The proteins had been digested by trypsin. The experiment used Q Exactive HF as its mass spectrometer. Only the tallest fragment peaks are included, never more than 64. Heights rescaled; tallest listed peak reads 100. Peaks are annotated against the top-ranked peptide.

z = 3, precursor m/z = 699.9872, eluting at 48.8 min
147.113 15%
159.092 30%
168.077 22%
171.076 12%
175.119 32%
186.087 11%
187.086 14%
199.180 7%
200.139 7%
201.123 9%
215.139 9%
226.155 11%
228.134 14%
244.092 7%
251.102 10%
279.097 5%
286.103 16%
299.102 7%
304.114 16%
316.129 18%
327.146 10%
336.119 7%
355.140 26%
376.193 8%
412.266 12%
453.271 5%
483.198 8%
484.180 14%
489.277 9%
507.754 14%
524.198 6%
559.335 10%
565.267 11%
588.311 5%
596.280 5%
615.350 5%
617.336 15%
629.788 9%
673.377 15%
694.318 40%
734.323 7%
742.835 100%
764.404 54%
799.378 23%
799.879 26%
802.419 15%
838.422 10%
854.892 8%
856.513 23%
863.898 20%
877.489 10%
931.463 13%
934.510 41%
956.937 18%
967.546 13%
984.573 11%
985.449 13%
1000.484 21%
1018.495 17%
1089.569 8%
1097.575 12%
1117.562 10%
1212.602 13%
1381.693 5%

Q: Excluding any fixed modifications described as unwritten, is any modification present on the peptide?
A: No reportable modification.

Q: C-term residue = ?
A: That is arginine (R).

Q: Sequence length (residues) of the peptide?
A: Residues: 16.

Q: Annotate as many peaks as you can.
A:
imm. W	159.092
b2-H2O	168.077
y1	175.119
b2	186.087
internal-DY-CO	251.102
internal-DY	279.097
internal-WE	316.129
b3-NH3	355.140
b4-H2O	483.198
b4-NH3	484.180
y7^2+	507.754
y8^2+	565.267
b5-H2O	596.280
y9^2+	629.788
y11-NH3^2+	734.323
y11^2+	742.835
y12^2+	799.378
y12^2+ 13C	799.879
y13-H2O^2+	854.892
y13^2+	863.898
y14^2+	956.937
y15^2+	985.449

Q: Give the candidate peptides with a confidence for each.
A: QGWEIPEEDRDYYLER [very strong]
Likely also present: STDYGIFQINSR/2 at m/z 700.84, with b3 304.114, y3 376.193, y4 489.277, b5 524.198, y5 617.336, y6 764.404, y7 877.489, y8 934.510, y9 1097.575, y10 1212.602